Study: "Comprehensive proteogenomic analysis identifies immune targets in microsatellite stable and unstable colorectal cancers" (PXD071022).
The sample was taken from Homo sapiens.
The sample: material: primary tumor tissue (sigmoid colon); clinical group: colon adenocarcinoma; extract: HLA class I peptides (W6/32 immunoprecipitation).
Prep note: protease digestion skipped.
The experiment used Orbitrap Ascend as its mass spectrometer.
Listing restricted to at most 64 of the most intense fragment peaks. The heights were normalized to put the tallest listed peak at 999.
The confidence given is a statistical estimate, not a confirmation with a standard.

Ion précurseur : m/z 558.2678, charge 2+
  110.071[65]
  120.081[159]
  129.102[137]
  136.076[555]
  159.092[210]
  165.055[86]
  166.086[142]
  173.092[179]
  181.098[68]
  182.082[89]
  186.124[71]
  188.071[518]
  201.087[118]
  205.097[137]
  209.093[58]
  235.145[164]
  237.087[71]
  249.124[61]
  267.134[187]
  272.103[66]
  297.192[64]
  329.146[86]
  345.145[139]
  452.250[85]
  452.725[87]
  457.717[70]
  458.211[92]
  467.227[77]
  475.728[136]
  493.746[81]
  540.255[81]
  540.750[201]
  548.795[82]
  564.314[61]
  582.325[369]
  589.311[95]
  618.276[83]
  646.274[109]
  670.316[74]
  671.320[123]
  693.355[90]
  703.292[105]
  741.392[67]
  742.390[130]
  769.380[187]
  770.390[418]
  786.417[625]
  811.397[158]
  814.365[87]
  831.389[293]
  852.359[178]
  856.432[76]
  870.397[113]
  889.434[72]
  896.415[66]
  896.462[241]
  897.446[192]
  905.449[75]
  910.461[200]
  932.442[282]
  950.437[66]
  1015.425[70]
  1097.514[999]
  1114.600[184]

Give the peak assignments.
166.086	y1 +F
267.134	y2 +T
452.250	y4 +GK
589.311	y5 +H
889.434	y7 +WN
493.746	y8++ +P
475.728	b8++
249.124	y2-H2O
209.093	b2-H2O
646.274	b5-H2O
703.292	b6-H2O
831.389	b7-H2O
932.442	b8-H2O
110.071	imm(H)
120.081	imm(F)
159.092	imm(W)

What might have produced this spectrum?
EPWNHGKTF
Match confidence: high, 99%

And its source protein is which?
Immunoglobulin heavy constant alpha 1 (IGHA1, P01876), residues 194 to 202.

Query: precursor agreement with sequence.
The m/z calculates to 558.2671, so the error is +1.3 ppm.

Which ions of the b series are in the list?
b8.